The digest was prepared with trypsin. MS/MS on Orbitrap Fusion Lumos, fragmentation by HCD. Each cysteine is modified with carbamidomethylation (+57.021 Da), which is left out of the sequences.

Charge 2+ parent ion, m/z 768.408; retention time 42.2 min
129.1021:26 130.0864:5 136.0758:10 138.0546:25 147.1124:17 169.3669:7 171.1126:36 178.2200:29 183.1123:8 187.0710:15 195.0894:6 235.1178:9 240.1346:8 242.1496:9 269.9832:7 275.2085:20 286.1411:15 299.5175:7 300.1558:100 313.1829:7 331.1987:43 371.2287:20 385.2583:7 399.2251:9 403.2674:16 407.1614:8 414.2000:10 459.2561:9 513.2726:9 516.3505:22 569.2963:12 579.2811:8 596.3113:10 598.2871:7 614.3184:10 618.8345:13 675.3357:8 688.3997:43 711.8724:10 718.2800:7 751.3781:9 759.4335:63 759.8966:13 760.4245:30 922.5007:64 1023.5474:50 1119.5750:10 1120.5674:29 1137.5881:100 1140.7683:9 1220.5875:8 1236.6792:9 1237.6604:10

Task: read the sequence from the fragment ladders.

Charge 2+ and m/z 768.408 put the neutral mass of the precursor at 1534.801 Da.

Take water plus a proton (19.018) as the start and read the y series from the C-terminus:
y1 147.1124: +128.0946 = K
y2 275.2085: +128.0961 = K
y3 403.2674: +128.0589 = Q
y4 516.3505: +113.0831 = L/I
y6 688.3997: +172.0492 = tentatively D + G, order unknown
y7 759.4335: +71.0338 = A
y8 922.5007: +163.0672 = Y
y9 1023.5474: +101.0467 = T
y10 1137.5881: +114.0407 = N
What is left from the last y ion to MH+: 398.22 = an unread stretch

b series, reading in from the N-terminus, initial value a proton (1.007):
b2 171.1126: +170.1053 = tentatively A + V, or G + L/I, order unknown
b3 300.1558: +129.0432 = E
b4 399.2251: +99.0693 = V
b5 513.2726: +114.0475 = N
b6 614.3184: +101.0458 = T

So far the sequence reads (170.1053 Da)EVNTYA(172.0492 Da)LQKK, with masses in place of the unread parts. Read L as L or I.

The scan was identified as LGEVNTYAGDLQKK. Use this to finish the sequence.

LG accounts for the 170.1053 gap (calc. 170.106).
GD accounts for the 172.0492 gap (calc. 172.048).
Total: 1534.799 Da calculated, 1534.801 Da from the precursor.

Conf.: 99%
Ion assignments:
y1-H2O	129.10
y1-NH3	130.09
imm Y	136.08
y1	147.11
b2	171.11
int(GE)	187.07
int(LQ)	242.15
y2	275.21
int(GEV)	286.14
b3	300.16
a4	371.23
y3-H2O	385.26
b4	399.23
y3	403.27
int(GDLQ)	414.20
b5	513.27
y4	516.35
y10²⁺	569.30
b6-H2O	596.31
b6	614.32
y11²⁺	618.83
y6	688.40
y13²⁺	711.87
y7	759.43
precursor-NH3²⁺	759.90
y8	922.50
y9	1023.55
y10-H2O	1119.58
y10-NH3	1120.57
y10	1137.59